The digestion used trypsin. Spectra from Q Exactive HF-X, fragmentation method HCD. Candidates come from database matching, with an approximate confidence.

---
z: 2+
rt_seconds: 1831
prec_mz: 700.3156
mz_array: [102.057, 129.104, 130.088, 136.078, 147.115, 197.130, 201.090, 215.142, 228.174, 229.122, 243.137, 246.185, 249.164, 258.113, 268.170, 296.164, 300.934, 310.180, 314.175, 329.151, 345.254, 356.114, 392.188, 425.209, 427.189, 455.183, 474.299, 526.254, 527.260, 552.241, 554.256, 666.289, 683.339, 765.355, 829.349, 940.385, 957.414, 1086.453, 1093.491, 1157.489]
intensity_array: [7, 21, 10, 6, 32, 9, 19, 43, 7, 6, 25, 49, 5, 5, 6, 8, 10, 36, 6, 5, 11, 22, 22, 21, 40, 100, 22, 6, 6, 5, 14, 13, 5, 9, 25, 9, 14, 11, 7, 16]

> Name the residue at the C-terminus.
Residue: lysine (K).

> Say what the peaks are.
ion	m/z
y1	147.115
y4	552.241
y5	666.289
y6	829.349
y7	957.414
y8	1086.453
y9	1157.489
b2	243.137
b3	314.175
y1-H2O	129.104
y1-NH3	130.088
y6-CH4SO	765.355
y7-NH3	940.385
y9-CH4SO	1093.491
b3-H2O	296.164
b4-H2O	425.209
b5-NH3	554.256
a1	102.057
a2	215.142
internal-AEQ	329.151
immonium Y	136.078

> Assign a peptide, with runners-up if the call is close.
ELAEQYNM(ox)EEK
Match confidence: confident

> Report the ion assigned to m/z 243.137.
That peak, m/z 243.137, is b2: the first 2 residues (EL), charge 1+.

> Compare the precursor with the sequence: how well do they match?
The error is +13.8 ppm relative to the theoretical m/z of 700.3059.

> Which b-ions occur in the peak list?
b2 and b3.

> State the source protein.
Trigger factor (tig, A0A4R9CHU2, Carnobacterium divergens), residues 385 to 395 (not unique: other genes encoding it, 1).